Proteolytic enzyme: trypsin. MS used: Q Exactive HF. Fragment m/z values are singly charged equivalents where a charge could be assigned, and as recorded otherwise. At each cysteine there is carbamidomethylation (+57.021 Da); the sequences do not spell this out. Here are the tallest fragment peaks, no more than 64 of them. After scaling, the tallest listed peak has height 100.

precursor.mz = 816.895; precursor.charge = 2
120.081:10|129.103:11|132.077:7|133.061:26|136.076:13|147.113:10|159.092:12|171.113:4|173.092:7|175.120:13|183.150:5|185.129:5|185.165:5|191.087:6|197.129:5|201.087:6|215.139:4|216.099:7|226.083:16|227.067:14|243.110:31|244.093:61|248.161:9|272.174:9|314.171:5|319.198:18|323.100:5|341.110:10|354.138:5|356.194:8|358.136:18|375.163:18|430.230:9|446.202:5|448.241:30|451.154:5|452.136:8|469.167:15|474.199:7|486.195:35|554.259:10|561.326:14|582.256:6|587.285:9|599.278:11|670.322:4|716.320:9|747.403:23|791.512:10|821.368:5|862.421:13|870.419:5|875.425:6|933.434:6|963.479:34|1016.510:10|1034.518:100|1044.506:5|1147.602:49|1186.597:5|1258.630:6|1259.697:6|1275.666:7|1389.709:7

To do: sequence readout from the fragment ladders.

A precursor at m/z 816.895 with charge 2+ means a neutral mass of 1631.775 Da.

We read the y series from the C-terminus, starting from water plus a proton (19.018):
y1 147.113: +128.095 = K
y2 248.161: +101.048 = T
y3 319.198: +71.037 = A
y4 448.241: +129.043 = E
y5 561.326: +113.085 = L/I
y6 747.403: +186.077 = W
y8 963.479: +216.076 = maybe D + T, or E + S; order not shown
y9 1034.518: +71.039 = A
y10 1147.602: +113.084 = L/I
y11 1275.666: +128.064 = Q
y12 1389.709: +114.043 = N
Difference between MH+ and the last y ion: 243.07 = maybe D + Q, or E + N; order not shown

Start at 1.007 (a proton) and follow the b series from the N-terminus:
b2 244.093: +243.086 = maybe D + Q, or E + N, or G + W; order not shown
b3 358.136: +114.043 = N
b4 486.195: +128.059 = Q
b5 599.278: +113.083 = L/I
b6 670.322: +71.044 = A

What the steps support is (243.086 Da)NQLA(216.076 Da)WLEATK; they leave the rest open. Mass does not tell L from I, so L stands for either.

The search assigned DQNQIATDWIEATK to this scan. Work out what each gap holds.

DQ weighs 243.086, for the gap of 243.086.
TD weighs 216.075, for the gap of 216.076.
Its calculated mass is 1631.779 Da, and the precursor gives 1631.775.

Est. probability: 99%
Labelled peaks:
1034.518 → y9
244.093 → b2
1147.602 → y10
486.195 → b4
963.479 → y8
243.110 → internal QN
448.241 → y4
747.403 → y6
358.136 → b3
319.198 → y3
226.083 → b2-H2O
469.167 → b4-NH3
561.326 → y5
227.067 → b2-NH3
159.092 → imm. W
599.278 → b5
129.103 → y1-H2O
1016.510 → y9-H2O
147.113 → y1
341.110 → b3-NH3
248.161 → y2
430.230 → y4-H2O
356.194 → internal NQI
1389.709 → y12
474.199 → internal ATDW
1275.666 → y11
216.099 → a2
173.092 → internal AT
582.256 → b5-NH3
201.087 → internal EA
1258.630 → y11-NH3
314.171 → internal IEA
185.129 → internal IA
670.322 → b6